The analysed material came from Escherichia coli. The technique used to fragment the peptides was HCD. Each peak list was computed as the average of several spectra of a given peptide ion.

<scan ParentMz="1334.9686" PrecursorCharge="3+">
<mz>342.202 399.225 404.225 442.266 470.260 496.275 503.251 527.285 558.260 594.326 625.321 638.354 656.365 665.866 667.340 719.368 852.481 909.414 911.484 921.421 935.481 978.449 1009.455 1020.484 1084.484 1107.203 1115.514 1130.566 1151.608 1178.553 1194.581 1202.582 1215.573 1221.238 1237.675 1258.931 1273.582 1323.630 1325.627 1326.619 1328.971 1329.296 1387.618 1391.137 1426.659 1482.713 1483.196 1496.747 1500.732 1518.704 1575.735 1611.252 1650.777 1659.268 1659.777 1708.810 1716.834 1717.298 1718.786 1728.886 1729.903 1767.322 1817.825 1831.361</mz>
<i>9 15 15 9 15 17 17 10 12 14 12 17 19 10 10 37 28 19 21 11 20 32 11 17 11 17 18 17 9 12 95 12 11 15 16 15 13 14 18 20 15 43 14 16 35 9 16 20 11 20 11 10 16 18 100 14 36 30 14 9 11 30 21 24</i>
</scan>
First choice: DLLGATNPANALAGTLRADYADSLTEN[+0.9840]GTHGSDSVESAAR
Assignment confidence: 90%
Modified residues: deamidation on N27
Theoretical neutral mass: 4001.8839 Da
Intensity explained: 46%
Cleavages seen: 18 of 39
Species: Escherichia coli
Peak assignments: 342.202 b3, 399.225 b4, 404.225 y4, 442.266 a5, 470.260 b5, 558.260 y11(2+), 667.340 b7-H2O, 719.368 y7, 921.421 y9, 978.449 y10, 1084.484 y21(2+), 1115.514 y11, 1151.608 b12, 1221.238 y37(3+), 1258.931 y38(3+), 1273.582 y13, 1328.971 prec-H2O(3+), 1329.296 prec-NH3(3+), 1391.137 y27(2+), 1426.659 y28(2+), 1483.196 y29(2+), 1518.704 y30(2+), 1575.735 y31(2+), 1611.252 y32(2+), 1650.777 y33-H2O(2+), 1659.777 y33(2+), 1767.322 y35(2+), 1831.361 y37(2+)